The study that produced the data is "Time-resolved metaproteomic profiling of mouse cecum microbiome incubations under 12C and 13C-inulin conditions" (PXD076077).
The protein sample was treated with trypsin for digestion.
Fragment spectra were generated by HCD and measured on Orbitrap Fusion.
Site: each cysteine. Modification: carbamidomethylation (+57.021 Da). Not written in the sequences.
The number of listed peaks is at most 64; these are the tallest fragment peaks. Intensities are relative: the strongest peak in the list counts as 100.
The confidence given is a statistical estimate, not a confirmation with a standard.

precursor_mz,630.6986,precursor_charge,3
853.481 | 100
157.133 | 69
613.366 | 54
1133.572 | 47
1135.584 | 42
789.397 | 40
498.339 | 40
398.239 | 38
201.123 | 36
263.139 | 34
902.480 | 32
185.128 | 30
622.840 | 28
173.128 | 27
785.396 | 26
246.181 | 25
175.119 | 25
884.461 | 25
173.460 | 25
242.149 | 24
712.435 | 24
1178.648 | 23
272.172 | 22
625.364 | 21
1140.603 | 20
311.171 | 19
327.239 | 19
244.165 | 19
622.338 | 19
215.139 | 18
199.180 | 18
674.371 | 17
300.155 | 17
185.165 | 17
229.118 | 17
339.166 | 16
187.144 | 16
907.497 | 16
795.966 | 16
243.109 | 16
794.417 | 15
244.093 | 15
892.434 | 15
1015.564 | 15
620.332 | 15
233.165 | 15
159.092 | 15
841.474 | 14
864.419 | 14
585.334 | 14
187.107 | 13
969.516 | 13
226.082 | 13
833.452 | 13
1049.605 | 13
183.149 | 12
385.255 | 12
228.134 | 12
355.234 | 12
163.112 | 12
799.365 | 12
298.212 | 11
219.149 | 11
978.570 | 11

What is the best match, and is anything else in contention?
1. AIN[Deamidated]QIRPLAAEVDIIPR (99%)

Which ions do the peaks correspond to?
y15++	853.481
a2	157.133
y5	613.366
y4	498.339
b2	185.128
y1	175.119
y6	712.435
b11	1178.648
y2	272.172
b3	300.155
y14++	795.966
y7	841.474
b10	1049.605
y3	385.255
b9	978.570